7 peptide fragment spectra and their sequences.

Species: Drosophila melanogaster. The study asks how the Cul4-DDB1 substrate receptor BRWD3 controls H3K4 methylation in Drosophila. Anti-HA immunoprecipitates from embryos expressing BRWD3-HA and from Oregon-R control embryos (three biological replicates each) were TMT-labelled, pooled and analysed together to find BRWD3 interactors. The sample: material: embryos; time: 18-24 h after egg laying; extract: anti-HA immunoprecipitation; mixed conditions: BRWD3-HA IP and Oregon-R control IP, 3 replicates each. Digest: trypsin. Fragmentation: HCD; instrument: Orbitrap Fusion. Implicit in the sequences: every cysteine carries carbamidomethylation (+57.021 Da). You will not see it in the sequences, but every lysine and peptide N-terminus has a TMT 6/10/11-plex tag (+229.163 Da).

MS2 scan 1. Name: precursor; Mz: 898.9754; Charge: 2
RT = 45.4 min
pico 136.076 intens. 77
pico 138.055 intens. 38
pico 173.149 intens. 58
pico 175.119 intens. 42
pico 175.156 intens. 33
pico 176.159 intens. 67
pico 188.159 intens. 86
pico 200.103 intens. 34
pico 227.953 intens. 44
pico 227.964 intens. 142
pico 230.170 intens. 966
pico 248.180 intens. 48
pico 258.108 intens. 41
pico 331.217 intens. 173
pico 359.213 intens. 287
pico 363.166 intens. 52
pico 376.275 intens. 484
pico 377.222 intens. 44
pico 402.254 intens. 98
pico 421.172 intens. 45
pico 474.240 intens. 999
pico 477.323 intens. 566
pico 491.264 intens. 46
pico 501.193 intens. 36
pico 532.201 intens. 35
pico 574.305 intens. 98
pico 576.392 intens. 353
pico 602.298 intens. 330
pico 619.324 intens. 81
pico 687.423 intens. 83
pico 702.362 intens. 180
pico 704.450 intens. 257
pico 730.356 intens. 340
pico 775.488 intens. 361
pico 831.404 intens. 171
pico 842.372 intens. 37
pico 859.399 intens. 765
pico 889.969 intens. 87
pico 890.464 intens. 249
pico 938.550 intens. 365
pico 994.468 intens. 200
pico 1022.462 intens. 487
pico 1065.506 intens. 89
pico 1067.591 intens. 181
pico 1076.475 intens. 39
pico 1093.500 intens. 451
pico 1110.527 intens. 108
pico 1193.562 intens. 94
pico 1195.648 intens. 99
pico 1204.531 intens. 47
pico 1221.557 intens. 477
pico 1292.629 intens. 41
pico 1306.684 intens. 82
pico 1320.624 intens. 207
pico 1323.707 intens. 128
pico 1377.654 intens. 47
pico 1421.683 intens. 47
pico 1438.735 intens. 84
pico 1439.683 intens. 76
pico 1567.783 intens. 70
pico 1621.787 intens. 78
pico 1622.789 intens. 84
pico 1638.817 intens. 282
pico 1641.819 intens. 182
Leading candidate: EDQQEYAQVTK [99%]
Modifications: only the fixed ones; Calculated monoisotopic mass: 1795.9358 Da; Mass error: +0.3 ppm; Stretches of unproven order: none
Annotation: imm. Y (136.076), AQ internal (200.103), whole tag (230.170), QE internal (258.108), a1 (331.217), b1 (359.213), YAQ internal (363.166), y1 (376.275), QEY internal (421.172), b2 (474.240), y2 (477.323), DQQE internal (501.193), a3 (574.305), y3 (576.392), b3 (602.298), y4-NH3 (687.423), a4 (702.362), y4 (704.450), b4 (730.356), y5 (775.488), a5 (831.404), b5-NH3 (842.372), b5 (859.399), precursor-H2O²⁺ (889.969), precursor-NH3²⁺ (890.464), y6 (938.550), a6 (994.468), b6 (1022.462), a7 (1065.506), y7 (1067.591), b7-NH3 (1076.475), b7 (1093.500), a8 (1193.562), y8 (1195.648), b8-NH3 (1204.531), b8 (1221.557), a9 (1292.629), y9-NH3 (1306.684), b9 (1320.624), y9 (1323.707), b10 (1421.683), y10 (1438.735)

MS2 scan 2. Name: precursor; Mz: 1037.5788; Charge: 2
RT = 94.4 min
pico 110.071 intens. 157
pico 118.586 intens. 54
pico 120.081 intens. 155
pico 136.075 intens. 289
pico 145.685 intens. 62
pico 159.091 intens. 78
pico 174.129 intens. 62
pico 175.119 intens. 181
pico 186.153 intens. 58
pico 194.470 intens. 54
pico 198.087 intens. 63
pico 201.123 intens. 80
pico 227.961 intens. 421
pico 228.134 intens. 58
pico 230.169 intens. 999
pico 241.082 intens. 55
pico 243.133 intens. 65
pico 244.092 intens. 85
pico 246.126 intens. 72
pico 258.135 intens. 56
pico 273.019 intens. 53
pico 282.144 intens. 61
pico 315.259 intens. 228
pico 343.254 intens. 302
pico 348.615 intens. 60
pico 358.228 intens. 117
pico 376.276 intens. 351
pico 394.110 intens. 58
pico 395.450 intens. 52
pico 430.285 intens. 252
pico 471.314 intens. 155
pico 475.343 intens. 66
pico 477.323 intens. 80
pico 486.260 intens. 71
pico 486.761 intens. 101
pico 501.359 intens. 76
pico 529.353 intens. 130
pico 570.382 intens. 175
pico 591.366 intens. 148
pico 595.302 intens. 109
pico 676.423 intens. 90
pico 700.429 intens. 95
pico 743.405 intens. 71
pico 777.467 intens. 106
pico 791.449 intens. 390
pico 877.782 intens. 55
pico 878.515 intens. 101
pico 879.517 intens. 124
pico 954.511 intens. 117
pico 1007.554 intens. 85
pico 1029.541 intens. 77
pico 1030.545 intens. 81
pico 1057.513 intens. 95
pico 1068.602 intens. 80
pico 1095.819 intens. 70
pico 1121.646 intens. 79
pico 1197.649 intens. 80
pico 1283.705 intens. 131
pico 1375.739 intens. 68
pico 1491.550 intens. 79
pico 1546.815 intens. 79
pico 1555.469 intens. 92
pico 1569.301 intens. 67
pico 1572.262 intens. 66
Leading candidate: ISVFDYLETSVNTK [99%]
Modifications: only the fixed ones; Calculated monoisotopic mass: 2073.1400 Da; Mass error: +1.5 ppm; Stretches of unproven order: S10-V11
Annotation: imm. F (120.081), imm. Y (136.075), whole tag (230.169), a1 (315.259), b1 (343.254), y1 (376.276), b2 (430.285), y2 (477.323), a3 (501.359), b3 (529.353), y3 (591.366), b4 (676.423), y5 (777.467), b5 (791.449), y6 (878.515), b6 (954.511), y7 (1007.554), y9 (1283.705)

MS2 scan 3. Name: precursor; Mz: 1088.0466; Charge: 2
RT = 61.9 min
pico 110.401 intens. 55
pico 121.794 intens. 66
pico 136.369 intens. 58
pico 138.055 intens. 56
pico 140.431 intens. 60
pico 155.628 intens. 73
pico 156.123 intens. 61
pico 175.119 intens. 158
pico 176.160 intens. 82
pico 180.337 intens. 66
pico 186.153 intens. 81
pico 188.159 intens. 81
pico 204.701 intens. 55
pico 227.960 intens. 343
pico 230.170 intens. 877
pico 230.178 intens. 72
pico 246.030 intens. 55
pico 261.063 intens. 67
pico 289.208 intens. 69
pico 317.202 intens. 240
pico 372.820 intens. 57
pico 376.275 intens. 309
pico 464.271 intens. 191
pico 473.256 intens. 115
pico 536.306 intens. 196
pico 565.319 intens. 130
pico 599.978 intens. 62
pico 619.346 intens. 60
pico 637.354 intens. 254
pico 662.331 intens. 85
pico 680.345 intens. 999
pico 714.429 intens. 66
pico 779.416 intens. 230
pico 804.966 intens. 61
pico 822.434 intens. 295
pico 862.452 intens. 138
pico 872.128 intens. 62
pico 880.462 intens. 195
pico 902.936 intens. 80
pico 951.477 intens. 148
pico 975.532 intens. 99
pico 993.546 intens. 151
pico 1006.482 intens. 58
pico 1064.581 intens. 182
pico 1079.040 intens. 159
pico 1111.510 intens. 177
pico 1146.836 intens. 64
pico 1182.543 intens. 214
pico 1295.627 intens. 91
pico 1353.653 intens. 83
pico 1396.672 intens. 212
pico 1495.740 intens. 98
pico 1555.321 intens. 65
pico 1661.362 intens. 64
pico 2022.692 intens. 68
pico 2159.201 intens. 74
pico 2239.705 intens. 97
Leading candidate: SFTDVTLACEGQTCK [99%]
Modifications: only the fixed ones; Calculated monoisotopic mass: 2174.0753 Da; Mass error: +1.5 ppm; Stretches of unproven order: G11-Q12
Annotation: whole tag (230.170), a1 (289.208), b1 (317.202), y1 (376.275), b2 (464.271), y2 (536.306), b3 (565.319), y3-H2O (619.346), y3 (637.354), b4-H2O (662.331), b4 (680.345), b5 (779.416), y5 (822.434), b6-H2O (862.452), b6 (880.462), y6 (951.477), b7-H2O (975.532), b7 (993.546), b8 (1064.581), precursor-H2O²⁺ (1079.040), y7 (1111.510), y8 (1182.543), y9 (1295.627), b10 (1353.653), y10 (1396.672), y11 (1495.740)

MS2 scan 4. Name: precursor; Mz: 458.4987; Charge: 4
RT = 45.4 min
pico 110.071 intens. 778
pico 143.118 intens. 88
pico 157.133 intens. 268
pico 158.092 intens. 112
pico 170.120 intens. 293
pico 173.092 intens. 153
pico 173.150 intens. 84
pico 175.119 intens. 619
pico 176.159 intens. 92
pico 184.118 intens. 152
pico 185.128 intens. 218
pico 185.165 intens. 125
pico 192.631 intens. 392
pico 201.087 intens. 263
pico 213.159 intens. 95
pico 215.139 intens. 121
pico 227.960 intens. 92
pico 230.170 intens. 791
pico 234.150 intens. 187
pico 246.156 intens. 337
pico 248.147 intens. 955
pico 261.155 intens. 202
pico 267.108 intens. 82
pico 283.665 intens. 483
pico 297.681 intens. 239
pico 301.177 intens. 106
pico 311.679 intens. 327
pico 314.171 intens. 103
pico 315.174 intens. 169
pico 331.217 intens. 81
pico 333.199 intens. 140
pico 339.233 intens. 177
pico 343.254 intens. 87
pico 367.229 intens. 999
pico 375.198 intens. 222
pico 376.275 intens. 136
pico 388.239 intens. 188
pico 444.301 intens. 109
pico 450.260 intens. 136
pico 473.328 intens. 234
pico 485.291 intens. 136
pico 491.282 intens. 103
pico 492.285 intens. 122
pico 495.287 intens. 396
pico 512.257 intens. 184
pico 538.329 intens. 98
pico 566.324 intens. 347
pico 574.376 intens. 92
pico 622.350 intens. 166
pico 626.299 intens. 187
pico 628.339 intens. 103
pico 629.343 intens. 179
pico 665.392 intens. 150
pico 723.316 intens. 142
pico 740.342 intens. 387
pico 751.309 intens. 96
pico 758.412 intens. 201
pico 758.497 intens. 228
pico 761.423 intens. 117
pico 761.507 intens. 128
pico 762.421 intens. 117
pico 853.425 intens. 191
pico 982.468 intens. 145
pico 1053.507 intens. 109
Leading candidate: HQAVLAEINNHEAR [99%]
Modifications: only the fixed ones; Calculated monoisotopic mass: 1829.9699 Da; Mass error: -2.3 ppm; Stretches of unproven order: none
Annotation: imm. H (110.071), LA-CO internal (157.133), y1-NH3 (158.092), AE-CO internal (173.092), y1 (175.119), b1²⁺ (184.118), LA internal (185.128), VL-CO internal (185.165), AE internal (201.087), VL internal (213.159), whole tag (230.170), y2 (246.156), b2²⁺ (248.147), HE internal (267.108), b3²⁺ (283.665), LAE internal (314.171), b4²⁺ (333.199), a1 (339.233), b1 (367.229), y3 (375.198), b2 (495.287), y4 (512.257), a3 (538.329), b3 (566.324), y5 (626.299), b4 (665.392), y6-NH3 (723.316), y6 (740.342), y7 (853.425), y8 (982.468), y9 (1053.507)

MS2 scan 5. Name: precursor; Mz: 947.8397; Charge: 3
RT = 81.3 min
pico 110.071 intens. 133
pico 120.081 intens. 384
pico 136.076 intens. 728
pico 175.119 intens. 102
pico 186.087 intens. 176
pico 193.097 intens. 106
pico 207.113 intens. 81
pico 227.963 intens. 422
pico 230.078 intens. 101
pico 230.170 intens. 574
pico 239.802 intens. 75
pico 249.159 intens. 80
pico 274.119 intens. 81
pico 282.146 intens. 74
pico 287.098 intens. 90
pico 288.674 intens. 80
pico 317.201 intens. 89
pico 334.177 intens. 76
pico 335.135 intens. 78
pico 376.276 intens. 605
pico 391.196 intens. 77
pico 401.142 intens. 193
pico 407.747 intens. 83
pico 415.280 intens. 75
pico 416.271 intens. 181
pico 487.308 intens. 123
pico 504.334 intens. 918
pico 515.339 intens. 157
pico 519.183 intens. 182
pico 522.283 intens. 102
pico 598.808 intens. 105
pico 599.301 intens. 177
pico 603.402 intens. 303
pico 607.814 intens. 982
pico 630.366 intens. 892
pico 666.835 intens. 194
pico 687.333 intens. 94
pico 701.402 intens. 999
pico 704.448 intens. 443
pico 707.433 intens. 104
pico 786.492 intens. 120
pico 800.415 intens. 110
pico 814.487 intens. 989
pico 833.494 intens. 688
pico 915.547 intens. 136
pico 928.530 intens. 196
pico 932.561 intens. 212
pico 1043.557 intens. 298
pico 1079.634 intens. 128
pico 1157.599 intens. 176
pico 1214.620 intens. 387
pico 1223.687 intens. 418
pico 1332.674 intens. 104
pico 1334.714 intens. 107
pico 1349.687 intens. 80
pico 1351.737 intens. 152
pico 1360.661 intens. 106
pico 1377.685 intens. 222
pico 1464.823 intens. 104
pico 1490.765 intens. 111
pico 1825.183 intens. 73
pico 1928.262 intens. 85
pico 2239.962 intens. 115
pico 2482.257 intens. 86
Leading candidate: SVVDAINDNGYLQGSFVETVQK [99%]
Modifications: only the fixed ones; Calculated monoisotopic mass: 2840.4962 Da; Mass error: +0.4 ppm; Stretches of unproven order: G14-S15
Annotation: imm. F (120.081), imm. Y (136.076), QG internal (186.087), ND internal (230.078), whole tag (230.170), DNG internal (287.098), b1 (317.201), GYL internal (334.177), NGY internal (335.135), y1 (376.276), GSFV internal (391.196), NDNG internal (401.142), b2 (416.271), y2-NH3 (487.308), y2 (504.334), b3 (515.339), y3 (603.402), b4 (630.366), b5 (701.402), y4 (704.448), a6 (786.492), b6 (814.487), y5 (833.494), b7 (928.530), y6 (932.561), b8 (1043.557), y7 (1079.634), b9 (1157.599), b10 (1214.620), y9 (1223.687), y10-NH3 (1334.714), a11 (1349.687), y10 (1351.737), b11-NH3 (1360.661), b11 (1377.685), y11 (1464.823), b12 (1490.765)

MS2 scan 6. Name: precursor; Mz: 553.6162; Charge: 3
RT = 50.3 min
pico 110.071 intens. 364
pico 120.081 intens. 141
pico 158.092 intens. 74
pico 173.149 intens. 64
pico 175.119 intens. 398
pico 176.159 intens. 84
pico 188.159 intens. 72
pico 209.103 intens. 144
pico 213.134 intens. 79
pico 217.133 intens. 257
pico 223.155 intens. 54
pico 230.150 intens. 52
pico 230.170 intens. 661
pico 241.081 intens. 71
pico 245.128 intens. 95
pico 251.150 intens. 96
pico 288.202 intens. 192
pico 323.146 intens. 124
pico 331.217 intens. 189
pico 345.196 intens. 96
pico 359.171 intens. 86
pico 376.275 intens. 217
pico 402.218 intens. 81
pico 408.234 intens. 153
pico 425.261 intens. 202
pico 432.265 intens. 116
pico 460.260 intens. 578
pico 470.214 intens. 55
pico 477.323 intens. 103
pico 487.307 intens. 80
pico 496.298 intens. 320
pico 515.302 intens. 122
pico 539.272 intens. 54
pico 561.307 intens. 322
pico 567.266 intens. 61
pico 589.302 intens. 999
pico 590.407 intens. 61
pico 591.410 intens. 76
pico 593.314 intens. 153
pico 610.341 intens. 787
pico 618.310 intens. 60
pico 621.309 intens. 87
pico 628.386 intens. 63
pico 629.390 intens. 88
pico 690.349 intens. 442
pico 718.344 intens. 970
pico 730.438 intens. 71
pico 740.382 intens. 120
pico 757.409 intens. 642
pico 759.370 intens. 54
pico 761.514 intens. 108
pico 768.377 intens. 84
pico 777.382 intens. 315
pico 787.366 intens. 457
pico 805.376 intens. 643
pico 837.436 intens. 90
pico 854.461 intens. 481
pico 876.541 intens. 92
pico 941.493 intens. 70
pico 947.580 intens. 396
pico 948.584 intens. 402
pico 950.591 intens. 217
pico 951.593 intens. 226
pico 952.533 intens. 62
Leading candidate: TEEESPFNAHLR [99%]
Modifications: only the fixed ones; Calculated monoisotopic mass: 1657.8263 Da; Mass error: +0.3 ppm; Stretches of unproven order: none
Annotation: imm. H (110.071), imm. F (120.081), y1-NH3 (158.092), y1 (175.119), AH internal (209.103), y3²⁺ (213.134), PF-CO internal (217.133), HL-CO internal (223.155), whole tag (230.170), PF internal (245.128), HL internal (251.150), y2 (288.202), NAH internal (323.146), b1 (331.217), PFN internal (359.171), y3-NH3 (408.234), y3 (425.261), a2 (432.265), b2 (460.260), FNAH internal (470.214), y4 (496.298), a3 (561.307), PFNAH internal (567.266), b3 (589.302), y5-NH3 (593.314), y5 (610.341), a4 (690.349), b4 (718.344), y6-NH3 (740.382), y6 (757.409), a5 (777.382), b5-H2O (787.366), b5 (805.376), y7-NH3 (837.436), y7 (854.461), y8 (941.493)

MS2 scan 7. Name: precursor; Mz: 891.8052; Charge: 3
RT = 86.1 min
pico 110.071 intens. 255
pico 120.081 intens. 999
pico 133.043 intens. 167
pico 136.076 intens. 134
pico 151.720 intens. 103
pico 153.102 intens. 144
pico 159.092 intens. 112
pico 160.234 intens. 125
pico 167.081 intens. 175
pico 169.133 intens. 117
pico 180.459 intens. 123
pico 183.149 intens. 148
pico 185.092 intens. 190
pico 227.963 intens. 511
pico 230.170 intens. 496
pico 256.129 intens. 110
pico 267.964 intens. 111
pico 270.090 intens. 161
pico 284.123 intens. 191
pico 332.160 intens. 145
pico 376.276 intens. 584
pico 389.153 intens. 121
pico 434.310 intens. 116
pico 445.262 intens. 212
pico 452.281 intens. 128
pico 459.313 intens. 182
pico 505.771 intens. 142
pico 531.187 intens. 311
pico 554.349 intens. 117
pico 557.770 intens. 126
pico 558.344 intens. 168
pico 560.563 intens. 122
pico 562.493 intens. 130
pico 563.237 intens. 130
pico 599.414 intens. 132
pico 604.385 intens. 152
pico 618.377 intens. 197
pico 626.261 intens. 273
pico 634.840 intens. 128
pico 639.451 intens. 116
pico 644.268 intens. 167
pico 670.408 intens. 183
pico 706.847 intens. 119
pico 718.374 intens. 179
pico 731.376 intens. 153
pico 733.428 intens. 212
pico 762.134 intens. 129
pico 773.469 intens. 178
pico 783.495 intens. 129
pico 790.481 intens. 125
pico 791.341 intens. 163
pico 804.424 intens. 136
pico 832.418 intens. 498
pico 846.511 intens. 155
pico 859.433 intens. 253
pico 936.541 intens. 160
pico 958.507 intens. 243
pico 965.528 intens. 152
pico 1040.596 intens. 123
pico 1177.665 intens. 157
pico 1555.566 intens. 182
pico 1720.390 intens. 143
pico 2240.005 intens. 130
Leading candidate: SGAICNPLPMPEPSFIELDK [90%]
Modifications: only the fixed ones; Calculated monoisotopic mass: 2672.3959 Da; Mass error: -0.8 ppm; Stretches of unproven order: S1-A3, P7-E12, P13-F15, L18-D19
Annotation: imm. F (120.081), imm. C(cam) (133.043), whole tag (230.170), PSF internal (332.160), y1 (376.276), b3 (445.262), b4 (558.344), y3 (604.385), b5 (718.374), y4 (733.428), a6 (804.424), b6 (832.418), y5 (846.511), y8 (1177.665)